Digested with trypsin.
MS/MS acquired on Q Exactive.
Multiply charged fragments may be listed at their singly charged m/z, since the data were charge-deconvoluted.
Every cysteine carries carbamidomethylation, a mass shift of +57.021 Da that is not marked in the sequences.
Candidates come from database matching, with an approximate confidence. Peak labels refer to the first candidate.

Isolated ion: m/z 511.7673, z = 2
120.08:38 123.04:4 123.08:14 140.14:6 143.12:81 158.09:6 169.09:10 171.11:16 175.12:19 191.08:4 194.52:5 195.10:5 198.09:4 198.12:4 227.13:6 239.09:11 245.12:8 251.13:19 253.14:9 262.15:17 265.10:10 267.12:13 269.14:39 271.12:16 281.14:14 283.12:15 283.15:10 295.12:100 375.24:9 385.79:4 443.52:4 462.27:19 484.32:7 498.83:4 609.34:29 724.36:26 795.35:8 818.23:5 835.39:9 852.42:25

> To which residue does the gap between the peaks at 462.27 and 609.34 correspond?
Gap 147.07: phenylalanine (F), residue mass 147.07.

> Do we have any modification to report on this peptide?
Negative.

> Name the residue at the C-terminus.
The residue is arginine (R).

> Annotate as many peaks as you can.
a2 143.12, imm(F) 120.08, y5 609.34, y6 724.36, y7 852.42, y4 462.27, y1 175.12, y2 262.15, b2 171.11, y7-NH3 835.39, y3 375.24, y2-NH3 245.12, y1-NH3 158.09

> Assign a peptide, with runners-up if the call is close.
GLQDFSISR
Match confidence: confident, 99%
Alternatives: none found

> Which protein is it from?
Methionine--tRNA ligase (metG, Q31P47), residues 199 to 207.

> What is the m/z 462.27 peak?
m/z 462.27 is labelled y4, which refers to the last 4 residues (SISR), charge 1+.